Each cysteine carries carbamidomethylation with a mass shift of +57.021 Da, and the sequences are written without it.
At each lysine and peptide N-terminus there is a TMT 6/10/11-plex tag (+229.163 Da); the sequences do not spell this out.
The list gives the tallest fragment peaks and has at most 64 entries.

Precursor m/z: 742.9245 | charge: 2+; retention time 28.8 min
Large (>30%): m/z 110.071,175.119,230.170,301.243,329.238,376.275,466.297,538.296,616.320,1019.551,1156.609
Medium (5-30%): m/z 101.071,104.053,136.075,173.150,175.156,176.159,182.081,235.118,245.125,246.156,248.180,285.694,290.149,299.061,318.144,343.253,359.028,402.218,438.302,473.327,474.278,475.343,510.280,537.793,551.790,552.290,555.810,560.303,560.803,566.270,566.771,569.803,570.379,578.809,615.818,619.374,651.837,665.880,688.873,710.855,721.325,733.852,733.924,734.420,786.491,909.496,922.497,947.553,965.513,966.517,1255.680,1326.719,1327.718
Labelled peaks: 329.24 -> b1; 1019.55 -> y9; 466.30 -> b2; 230.17 -> cleaved tag; 110.07 -> Imm-H; 538.30 -> y4; 301.24 -> a1; 1156.61 -> y10; 175.12 -> y1; 438.30 -> a2; 569.80 -> y10-H2O++; 474.28 -> b7++; 136.08 -> Imm-Y; 922.50 -> y8; 578.81 -> y10++; 555.81 -> b8++; 235.12 -> HP internal; 734.42 -> prec-H2O++ isotope; 733.92 -> prec-H2O++; 947.55 -> b7; 510.28 -> y9++; 245.13 -> y2-NH3
ID: VHPGVVEYLSR (confidence 0.99)
Molecular formula: C65[13C]4H110N17[15N]O18
Share of listed intensity explained: 60%
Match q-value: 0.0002
Stretches of unproven order: G4-E7, L9-S10

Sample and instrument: Sample organism: Oceanidesulfovibrio marinus. Sample details: run type: fraction series; strain: CS1; material: cells. Peptides were generated by digestion with trypsin. For these measurements the instrument was Q Exactive Plus and fragmentation was done by HCD.